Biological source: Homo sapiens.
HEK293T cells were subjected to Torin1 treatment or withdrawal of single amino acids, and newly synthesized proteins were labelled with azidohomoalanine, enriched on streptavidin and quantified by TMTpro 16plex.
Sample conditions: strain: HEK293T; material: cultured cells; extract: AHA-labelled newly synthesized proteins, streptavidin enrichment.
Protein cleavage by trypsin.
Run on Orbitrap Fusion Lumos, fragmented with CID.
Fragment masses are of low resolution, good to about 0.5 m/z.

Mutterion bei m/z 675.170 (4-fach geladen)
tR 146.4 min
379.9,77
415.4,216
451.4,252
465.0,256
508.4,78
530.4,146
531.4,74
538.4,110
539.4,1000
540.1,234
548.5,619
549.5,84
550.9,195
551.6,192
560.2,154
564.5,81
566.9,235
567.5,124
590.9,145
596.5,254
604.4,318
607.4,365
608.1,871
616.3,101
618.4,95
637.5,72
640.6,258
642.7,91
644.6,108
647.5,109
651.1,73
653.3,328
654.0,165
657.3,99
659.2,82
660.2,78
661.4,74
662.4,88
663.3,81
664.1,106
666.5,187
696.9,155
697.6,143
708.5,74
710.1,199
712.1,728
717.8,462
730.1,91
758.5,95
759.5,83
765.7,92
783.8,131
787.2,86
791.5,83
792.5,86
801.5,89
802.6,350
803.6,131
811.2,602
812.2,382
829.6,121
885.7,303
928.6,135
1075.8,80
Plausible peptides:
- [+304.2071]-IILNAVFGFINNPK[+304.2071]PK[+304.2071]: firm
Theoretical neutral mass: 2696.6563 Da; Backbone bonds with an ion: 11 of 15; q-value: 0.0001; Protein match: Torsin-1A (TOR1A, O14656); Taxon: Homo sapiens; Precursor neutral mass: 2696.651 Da; Order taken from the database: I1-L3, F7-G8, P13-K14
Ion assignments: 379.9 b4++, 451.4 y1, 539.4 y4++, 548.5 y2, 549.5 y2 M+1, 566.9 b8++, 590.9 y10+++, 596.5 y5++, 640.6 b9++, 644.6 b3, 696.9 b10++, 710.1 y7++, 758.5 b4, 783.8 y8++, 811.2 b12++, 829.6 b5, 885.7 y10++, 928.6 b6